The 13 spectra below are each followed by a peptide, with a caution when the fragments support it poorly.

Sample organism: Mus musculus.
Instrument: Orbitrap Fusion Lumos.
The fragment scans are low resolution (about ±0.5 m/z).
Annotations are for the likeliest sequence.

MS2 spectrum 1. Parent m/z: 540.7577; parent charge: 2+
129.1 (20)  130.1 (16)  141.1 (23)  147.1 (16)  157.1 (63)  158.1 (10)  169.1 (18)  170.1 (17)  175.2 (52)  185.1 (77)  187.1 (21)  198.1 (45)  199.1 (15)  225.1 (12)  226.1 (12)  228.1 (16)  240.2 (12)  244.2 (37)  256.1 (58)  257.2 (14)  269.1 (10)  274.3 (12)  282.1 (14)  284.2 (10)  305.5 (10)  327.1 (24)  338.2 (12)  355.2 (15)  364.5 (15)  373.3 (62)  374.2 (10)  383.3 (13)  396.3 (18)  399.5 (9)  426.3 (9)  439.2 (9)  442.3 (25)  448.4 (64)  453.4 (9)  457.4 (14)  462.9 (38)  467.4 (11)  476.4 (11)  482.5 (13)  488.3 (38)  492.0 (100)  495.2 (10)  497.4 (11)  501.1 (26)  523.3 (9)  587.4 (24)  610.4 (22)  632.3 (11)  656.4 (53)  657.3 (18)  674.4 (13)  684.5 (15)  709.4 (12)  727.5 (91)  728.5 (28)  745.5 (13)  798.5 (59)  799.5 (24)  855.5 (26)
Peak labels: 426.3 (b3 +[Acetyl]-RVK), 656.4 (b5 +TE), 727.5 (b6 +A), 798.5 (b7 +A), 448.4 (b8++ +P), 185.1 (y2-H3PO4), 256.1 (y3-H3PO4), 327.1 (y4-H3PO4), 709.4 (b6-H2O), 492.0 (prec-H3PO4++), 657.3 (b5 isotope), 728.5 (b6 isotope), 799.5 (b7 isotope)
Interpretation: [Acetyl]-RVKTEAAPS[Phospho]
Match confidence: fairly high
Next best: RVK[Acetyl]TEAAPS[Phospho] (very low)

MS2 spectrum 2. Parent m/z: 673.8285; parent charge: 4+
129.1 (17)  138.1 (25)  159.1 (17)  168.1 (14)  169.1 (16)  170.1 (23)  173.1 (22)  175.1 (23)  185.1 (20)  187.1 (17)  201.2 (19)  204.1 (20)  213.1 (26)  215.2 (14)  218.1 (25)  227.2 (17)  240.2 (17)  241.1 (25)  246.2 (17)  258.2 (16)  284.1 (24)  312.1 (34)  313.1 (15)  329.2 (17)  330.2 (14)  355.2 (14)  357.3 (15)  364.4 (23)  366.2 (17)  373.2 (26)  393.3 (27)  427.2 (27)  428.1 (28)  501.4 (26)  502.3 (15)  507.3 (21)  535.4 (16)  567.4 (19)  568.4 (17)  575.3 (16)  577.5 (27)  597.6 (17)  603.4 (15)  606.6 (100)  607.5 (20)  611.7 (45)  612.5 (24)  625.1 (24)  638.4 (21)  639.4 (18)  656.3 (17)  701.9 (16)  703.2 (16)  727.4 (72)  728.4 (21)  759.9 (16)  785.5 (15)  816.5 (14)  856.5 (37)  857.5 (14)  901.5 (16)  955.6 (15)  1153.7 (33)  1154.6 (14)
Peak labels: 175.1 (y1 +R), 373.2 (y3 +PT), 187.1 (y3++), 501.4 (y4 +K), 727.4 (y6 +PE), 364.4 (y6++), 856.5 (y7 +E), 955.6 (y8 +V), 1153.7 (y10 +PT), 577.5 (y10++), 759.9 (y13++ +PTS[Phospho]), 246.2 (b2 +NM), 575.3 (b5 +TVE), 258.2 (y2-H2O), 355.2 (y3-H2O), 611.7 (y11-H3PO4++), 218.1 (a2), 901.5 (a8), 816.5 (b7 or y22+++), 728.4 (y6 isotope), 857.5 (y7 isotope), 1154.6 (y10 isotope)
Interpretation: NMTVEQLLTGSPTS[Phospho]PTVEPEKPTR
Match confidence: fairly high

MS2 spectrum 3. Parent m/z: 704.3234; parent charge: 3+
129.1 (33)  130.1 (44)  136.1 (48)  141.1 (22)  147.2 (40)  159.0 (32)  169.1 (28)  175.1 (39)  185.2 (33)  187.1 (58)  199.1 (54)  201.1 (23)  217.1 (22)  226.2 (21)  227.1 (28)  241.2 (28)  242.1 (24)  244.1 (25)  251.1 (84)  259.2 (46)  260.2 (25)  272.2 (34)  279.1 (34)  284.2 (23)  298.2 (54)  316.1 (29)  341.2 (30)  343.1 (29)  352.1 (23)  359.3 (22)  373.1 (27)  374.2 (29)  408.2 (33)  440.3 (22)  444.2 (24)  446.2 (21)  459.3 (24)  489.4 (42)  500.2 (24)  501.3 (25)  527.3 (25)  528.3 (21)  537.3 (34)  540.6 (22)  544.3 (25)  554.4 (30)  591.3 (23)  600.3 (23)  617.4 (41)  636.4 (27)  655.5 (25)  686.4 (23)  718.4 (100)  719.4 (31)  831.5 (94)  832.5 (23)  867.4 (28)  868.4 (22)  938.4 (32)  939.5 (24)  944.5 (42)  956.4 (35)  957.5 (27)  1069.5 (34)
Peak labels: 147.2 (y1 +K), 260.2 (y2 +L), 374.2 (y3 +N), 489.4 (y4 +D), 617.4 (y5 +Q), 718.4 (y6 +T), 831.5 (y7 +L), 944.5 (y8 +I), 185.2 (b2 +SP), 272.2 (b3 +S), 129.1 (y1-H2O), 600.3 (y5-NH3), 440.3 (b5-NH3), 956.4 (b10-H3PO4), 1069.5 (b11-H3PO4), 244.1 (a3), 544.3 (a6), 719.4 (y6 isotope), 832.5 (y7 isotope), 957.5 (b10-H3PO4 isotope)
Interpretation: SPSQGDEDS[Phospho]ALILTQDNLK
Match confidence: low
Next best: SPS[Phospho]QGDEDSALILTQDNLK (very low); S[Phospho]PSQGDEDSALILTQDNLK (very low)

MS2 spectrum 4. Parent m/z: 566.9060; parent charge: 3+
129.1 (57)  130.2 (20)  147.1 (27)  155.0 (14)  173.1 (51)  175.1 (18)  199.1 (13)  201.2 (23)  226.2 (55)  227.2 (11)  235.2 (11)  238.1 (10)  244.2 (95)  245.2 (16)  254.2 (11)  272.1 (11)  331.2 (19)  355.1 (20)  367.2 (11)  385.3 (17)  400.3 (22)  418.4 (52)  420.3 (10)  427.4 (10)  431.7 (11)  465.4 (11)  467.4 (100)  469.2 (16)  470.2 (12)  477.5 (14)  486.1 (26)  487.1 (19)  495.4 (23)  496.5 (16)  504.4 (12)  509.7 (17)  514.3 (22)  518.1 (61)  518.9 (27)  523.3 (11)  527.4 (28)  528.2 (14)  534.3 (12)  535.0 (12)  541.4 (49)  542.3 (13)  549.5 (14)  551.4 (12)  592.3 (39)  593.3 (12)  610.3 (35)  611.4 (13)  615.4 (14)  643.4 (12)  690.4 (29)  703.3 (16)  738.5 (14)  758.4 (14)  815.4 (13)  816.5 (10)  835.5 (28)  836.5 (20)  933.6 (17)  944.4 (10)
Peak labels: 147.1 (y1 +K), 331.2 (y3 +PS), 254.2 (b2 +RP), 385.3 (b3 +M), 514.3 (b4 +E), 643.4 (b5 +E), 758.4 (b6 +D), 815.4 (b7 +G), 944.4 (b8 +E), 400.3 (y4-H3PO4), 367.2 (b3-H2O), 592.3 (b10-H2O++), 226.2 (a2), 129.1 (a1 or y1-H2O), 534.3 (prec-H3PO4+++)
Interpretation: RPMEEDGEEKS[Phospho]PSK
Match confidence: fairly high

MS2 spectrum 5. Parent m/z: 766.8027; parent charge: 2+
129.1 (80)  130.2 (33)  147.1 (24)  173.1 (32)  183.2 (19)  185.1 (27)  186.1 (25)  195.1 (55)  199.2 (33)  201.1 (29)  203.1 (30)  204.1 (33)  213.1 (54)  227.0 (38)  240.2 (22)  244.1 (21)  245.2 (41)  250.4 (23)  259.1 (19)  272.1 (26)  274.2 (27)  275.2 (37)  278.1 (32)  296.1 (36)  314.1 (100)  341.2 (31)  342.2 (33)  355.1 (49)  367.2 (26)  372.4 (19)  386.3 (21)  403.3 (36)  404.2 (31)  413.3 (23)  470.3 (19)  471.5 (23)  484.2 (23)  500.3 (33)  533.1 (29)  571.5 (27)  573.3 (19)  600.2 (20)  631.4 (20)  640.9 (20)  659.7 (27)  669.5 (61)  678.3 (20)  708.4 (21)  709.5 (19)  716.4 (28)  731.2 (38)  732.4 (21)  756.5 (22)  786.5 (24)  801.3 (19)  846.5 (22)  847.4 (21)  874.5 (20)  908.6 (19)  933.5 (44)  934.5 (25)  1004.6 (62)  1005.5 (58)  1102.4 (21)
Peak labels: 147.1 (y1 +K), 204.1 (y2 +G), 275.2 (y3 +A), 533.1 (y5 +EE), 1102.4 (y10), 129.1 (y1-H2O), 386.3 (y4-H2O), 846.5 (y8-H3PO4), 933.5 (y9-H3PO4), 1004.6 (y10-H3PO4), 213.1 (b2-H2O), 314.1 (b3-H2O), 413.3 (b4-H2O), 484.2 (b5-H2O), 571.5 (b6-H2O), 203.1 (a2), 934.5 (y9-H3PO4 isotope)
Interpretation: ETTVASDS[Phospho]EEEAGK
Match confidence: fairly high
Next best: ETTVAS[Phospho]DSEEEAGK (very low)

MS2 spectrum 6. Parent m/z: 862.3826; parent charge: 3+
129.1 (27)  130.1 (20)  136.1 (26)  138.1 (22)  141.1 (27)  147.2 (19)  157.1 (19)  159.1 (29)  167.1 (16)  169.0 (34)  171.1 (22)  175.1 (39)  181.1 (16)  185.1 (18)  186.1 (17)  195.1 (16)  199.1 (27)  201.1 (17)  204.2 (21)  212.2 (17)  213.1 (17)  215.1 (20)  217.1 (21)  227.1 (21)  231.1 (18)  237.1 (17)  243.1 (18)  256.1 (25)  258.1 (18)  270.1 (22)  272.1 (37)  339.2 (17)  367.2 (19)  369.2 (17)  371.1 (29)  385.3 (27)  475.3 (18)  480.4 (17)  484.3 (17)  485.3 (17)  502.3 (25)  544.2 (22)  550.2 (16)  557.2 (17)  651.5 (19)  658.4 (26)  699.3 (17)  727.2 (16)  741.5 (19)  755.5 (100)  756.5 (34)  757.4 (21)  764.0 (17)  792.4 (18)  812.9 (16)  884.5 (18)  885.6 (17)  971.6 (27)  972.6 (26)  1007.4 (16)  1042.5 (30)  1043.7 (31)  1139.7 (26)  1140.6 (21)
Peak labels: no ion series assigned
Interpretation: no reliable match

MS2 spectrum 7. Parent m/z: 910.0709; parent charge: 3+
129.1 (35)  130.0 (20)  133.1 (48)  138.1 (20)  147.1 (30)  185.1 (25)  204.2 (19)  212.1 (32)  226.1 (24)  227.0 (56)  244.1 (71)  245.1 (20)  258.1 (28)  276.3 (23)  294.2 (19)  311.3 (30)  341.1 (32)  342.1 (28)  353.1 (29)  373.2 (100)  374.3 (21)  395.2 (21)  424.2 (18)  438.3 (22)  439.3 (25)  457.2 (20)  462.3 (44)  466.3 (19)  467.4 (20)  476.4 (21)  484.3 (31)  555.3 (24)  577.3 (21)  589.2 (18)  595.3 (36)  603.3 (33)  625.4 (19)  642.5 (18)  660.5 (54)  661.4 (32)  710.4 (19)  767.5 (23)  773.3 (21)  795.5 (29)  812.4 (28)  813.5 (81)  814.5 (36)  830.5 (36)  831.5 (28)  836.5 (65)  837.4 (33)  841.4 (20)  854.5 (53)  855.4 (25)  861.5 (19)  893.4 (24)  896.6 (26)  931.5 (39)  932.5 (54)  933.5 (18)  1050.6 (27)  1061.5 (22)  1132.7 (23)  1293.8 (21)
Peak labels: 147.1 (y1 +K), 276.3 (y2 +E), 373.2 (y3 +P), 603.3 (y5 +TE), 813.5 (y7 +PL), 466.3 (b4), 595.3 (b5 +E), 710.4 (b6 +D), 767.5 (b7 +G), 854.5 (b8 +S), 476.4 (b9++ +P), 1050.6 (b10 +V), 129.1 (y1-H2O), 258.1 (y2-H2O), 795.5 (y7-H2O), 932.5 (y17-H3PO4++), 577.3 (b5-H2O), 438.3 (a4), 374.3 (y3 isotope), 814.5 (y7 isotope), 855.4 (b8 isotope)
Interpretation: ITNHEDGSPVNEPNETT[Phospho]PLTEPEK
Match confidence: fairly high
Next best: ITNHEDGSPVNEPNET[Phospho]TPLTEPEK (very low); ITNHEDGSPVNEPNETTPLT[Phospho]EPEK (very low)

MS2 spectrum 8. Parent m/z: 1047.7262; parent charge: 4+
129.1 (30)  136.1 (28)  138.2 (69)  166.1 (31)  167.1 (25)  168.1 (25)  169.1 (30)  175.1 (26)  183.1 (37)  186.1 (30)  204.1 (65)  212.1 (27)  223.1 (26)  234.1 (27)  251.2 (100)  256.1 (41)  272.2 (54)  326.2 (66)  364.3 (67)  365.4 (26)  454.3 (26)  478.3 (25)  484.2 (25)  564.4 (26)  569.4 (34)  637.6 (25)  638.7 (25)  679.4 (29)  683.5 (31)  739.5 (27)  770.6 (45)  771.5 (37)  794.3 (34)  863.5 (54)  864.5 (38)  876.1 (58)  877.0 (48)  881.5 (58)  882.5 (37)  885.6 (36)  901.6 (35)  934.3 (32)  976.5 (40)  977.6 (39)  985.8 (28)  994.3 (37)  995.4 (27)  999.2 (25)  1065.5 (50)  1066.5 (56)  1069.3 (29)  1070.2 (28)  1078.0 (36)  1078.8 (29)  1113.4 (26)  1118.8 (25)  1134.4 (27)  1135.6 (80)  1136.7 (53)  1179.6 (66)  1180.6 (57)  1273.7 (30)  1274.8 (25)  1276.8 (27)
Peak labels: 175.1 (y1 +R), 272.2 (y2 +P), 683.5 (y6), 770.6 (y7 +S), 901.6 (y8 +M), 1135.6 (y10 +PH), 251.2 (b2 +LH), 364.3 (b3 +I), 564.4 (b5 +AE), 679.4 (b6 +D), 794.3 (b7 +D), 881.5 (b8 +S), 1065.5 (b10 +LA), 1179.6 (b11 +N), 863.5 (b8-H2O), 976.5 (b9-H2O), 223.1 (a2), 864.5 (b8-H2O isotope), 882.5 (b8 isotope), 1136.7 (y10 isotope), 1180.6 (b11 isotope)
Interpretation: LHIAEDDSLANPLDQDTSPASMPNHESS[Phospho]PHMSQGLLPR
Match confidence: medium
Next best: LHIAEDDSLANPLDQDTSPASMPNHES[Phospho]SPHMSQGLLPR (very low)

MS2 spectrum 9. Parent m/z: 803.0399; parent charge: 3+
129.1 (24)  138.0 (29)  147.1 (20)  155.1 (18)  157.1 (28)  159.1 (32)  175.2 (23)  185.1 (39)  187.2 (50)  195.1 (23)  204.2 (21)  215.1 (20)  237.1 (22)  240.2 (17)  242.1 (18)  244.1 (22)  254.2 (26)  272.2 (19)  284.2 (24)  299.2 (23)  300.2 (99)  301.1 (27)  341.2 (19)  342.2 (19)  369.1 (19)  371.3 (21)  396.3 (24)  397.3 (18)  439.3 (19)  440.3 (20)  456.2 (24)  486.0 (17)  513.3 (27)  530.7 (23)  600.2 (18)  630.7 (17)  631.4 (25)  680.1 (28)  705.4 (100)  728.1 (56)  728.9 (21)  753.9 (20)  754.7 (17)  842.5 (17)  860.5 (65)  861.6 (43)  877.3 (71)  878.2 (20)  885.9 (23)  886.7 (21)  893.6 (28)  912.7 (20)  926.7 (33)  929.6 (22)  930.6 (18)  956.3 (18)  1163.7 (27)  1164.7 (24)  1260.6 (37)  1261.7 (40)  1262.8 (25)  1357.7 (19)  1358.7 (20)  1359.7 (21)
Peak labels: 175.2 (y1 +R), 456.2 (y4 +PPS), 513.3 (y5 +G), 600.2 (y6 +S), 860.5 (y8 +PY), 1261.7 (y11 +PHS[Phospho]), 1358.7 (y12 +P), 680.1 (y12++), 877.3 (y17++), 185.1 (b2 +LA), 300.2 (b3 +D), 341.2 (y3-H2O), 842.5 (y8-H2O), 1260.6 (y12-H3PO4), 1357.7 (y13-H3PO4), 912.7 (y19-H3PO4++), 272.2 (a3), 157.1 (a2 or y1-H2O), 371.3 (a4 or b8++), 728.1 (y14-H3PO4++ or y13++), 861.6 (y8 isotope), 1262.8 (y11 isotope), 1359.7 (y12 isotope)
Interpretation: LADVSAPSGGPPPPHS[Phospho]PYSGPPSR
Match confidence: high

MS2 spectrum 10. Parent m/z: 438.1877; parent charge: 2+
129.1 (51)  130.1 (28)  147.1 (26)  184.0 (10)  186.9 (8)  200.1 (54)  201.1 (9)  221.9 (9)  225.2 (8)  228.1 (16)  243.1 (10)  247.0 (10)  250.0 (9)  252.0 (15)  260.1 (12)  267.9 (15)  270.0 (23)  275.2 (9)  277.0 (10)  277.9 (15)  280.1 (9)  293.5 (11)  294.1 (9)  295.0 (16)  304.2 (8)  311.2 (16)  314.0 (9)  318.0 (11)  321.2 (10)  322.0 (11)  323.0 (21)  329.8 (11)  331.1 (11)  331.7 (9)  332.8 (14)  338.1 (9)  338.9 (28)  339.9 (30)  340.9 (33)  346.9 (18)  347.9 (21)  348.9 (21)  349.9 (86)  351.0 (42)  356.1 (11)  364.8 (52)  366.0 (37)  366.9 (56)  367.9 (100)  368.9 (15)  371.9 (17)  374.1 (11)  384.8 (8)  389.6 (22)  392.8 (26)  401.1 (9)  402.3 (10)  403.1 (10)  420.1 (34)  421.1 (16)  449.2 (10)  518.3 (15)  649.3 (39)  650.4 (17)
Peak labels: 147.1 (y1 +K), 275.2 (y3 +GA), 449.2 (y5 +SS), 225.2 (y5++), 260.1 (b2 +KM), 129.1 (y1-H2O), 200.1 (y2-H2O), 518.3 (y6-H3PO4), 649.3 (y7-H3PO4), 243.1 (b2-NH3), 650.4 (y7-H3PO4 isotope)
Interpretation: KMS[Phospho]SSGAK
Match confidence: medium
Next best: KMSS[Phospho]SGAK (very low); KMSSS[Phospho]GAK (very low)

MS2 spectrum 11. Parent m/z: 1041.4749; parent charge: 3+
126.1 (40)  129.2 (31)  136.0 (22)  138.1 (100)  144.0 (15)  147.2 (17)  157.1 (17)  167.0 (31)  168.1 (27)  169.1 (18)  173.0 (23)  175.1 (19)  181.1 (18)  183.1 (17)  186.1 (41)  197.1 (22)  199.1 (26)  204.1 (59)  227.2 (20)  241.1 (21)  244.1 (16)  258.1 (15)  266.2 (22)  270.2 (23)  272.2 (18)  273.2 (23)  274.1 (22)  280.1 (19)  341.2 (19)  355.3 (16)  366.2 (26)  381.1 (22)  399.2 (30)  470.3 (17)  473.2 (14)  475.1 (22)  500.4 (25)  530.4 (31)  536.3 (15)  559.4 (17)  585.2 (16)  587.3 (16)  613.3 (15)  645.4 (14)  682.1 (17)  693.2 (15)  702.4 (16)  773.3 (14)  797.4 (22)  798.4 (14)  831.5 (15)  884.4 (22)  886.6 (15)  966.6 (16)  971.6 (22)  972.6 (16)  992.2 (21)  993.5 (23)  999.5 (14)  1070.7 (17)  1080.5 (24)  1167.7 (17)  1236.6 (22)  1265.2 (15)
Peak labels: 147.2 (y1 +K), 399.2 (y3 +HD), 613.3 (y5 +LT), 797.4 (y7 +PS), 884.4 (y8 +S), 971.6 (y9 +S), 1167.7 (y11 +PV), 258.1 (b3 +SLG), 645.4 (b6 +YHS), 702.4 (b7 +G), 773.3 (b8 +A), 993.5 (b10 +GY), 1080.5 (b11 +S), 129.2 (y1-H2O), 1236.6 (y12-H3PO4), 183.1 (b2-H2O), 1070.7 (b22-H3PO4++ or y10), 136.0 (Imm-Y), 798.4 (y7 isotope), 972.6 (y9 isotope)
Interpretation: SLGYHSGAGYSPDGVEPIS[Phospho]PVSSPSLTHDK at M+1
Match confidence: fairly high

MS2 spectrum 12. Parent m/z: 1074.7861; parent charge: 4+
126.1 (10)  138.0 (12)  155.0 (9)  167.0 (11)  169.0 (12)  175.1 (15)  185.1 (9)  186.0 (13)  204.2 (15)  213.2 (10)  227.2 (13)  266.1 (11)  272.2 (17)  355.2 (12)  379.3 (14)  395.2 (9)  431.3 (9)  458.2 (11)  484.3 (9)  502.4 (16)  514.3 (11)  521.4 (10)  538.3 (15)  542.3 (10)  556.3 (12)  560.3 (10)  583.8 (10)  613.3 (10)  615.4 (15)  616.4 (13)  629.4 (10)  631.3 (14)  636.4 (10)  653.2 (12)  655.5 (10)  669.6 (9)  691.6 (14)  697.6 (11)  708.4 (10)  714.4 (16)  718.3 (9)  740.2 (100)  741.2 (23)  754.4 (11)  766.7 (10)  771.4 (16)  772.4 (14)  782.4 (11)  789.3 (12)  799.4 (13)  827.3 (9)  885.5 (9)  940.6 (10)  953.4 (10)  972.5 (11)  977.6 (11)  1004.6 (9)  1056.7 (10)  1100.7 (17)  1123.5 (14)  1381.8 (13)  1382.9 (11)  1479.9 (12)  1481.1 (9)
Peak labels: no ion series assigned
Interpretation: no confident match

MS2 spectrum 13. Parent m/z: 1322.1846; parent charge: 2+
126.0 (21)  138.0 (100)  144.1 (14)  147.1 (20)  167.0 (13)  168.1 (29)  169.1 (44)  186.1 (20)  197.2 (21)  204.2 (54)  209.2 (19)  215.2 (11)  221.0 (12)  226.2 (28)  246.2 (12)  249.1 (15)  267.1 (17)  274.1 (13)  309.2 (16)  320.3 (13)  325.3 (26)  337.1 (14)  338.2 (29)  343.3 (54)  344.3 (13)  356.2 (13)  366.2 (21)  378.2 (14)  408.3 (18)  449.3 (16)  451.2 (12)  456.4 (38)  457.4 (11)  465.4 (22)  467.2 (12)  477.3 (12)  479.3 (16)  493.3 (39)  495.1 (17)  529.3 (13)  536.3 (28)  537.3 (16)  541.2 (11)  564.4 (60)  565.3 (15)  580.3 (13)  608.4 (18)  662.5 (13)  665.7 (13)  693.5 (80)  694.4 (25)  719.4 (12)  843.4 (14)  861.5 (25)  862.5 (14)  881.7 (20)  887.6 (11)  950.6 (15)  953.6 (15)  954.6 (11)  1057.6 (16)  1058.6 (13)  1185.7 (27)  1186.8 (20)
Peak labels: no ion series assigned
Interpretation: no reliable match